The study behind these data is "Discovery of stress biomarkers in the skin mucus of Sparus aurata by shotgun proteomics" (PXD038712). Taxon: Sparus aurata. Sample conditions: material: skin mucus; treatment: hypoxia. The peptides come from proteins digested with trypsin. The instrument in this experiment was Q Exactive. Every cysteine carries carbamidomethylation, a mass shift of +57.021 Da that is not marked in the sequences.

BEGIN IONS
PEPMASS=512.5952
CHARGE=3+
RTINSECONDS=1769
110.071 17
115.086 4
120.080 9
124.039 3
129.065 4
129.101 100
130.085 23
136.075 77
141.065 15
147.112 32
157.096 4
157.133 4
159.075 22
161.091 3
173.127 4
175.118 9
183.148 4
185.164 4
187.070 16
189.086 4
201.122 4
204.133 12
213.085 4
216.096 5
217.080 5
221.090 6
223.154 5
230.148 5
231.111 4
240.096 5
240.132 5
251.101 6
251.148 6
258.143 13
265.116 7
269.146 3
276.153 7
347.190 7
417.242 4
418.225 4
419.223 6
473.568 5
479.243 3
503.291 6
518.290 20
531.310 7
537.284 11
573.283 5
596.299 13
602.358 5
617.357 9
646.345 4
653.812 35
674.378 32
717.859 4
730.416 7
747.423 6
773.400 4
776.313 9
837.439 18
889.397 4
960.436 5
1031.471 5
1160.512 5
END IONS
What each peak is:
- y1-H2O, 129.101
- y1-NH3, 130.085
- immonium Y, 136.075
- y1, 147.112
- b2, 230.148
- y2-H2O, 258.143
- y2, 276.153
- y3, 347.190
- y4, 418.225
- y5, 531.310
- y10++, 596.299
- y11++, 653.812
- y12++, 717.859
Sequence: TKDERYPDLAAEK - 0.99
Modified residues: none
Formula: C66H106N18O24
Calculated monoisotopic mass: 1534.7627 Da
Precursor mass error: +0.7 ppm
Intensity explained: 46%
Backbone bonds with an ion: 8 of 12
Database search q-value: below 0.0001
Protein match: Coiled-coil domain-containing protein 25 (CCDC25, A0A671VV61)
Protein's organism: Sparus aurata
Precursor neutral mass: 1534.764 Da
Order not fixed by the main ion series: E4-D8
Further peaks fit a co-eluting peptide: GEYGVTNVGK, 2+, precursor 512.26. Ions: b2 187.070, y2 204.133, y4 417.242, y5 518.290, y6 617.357, y7 674.378, y8 837.439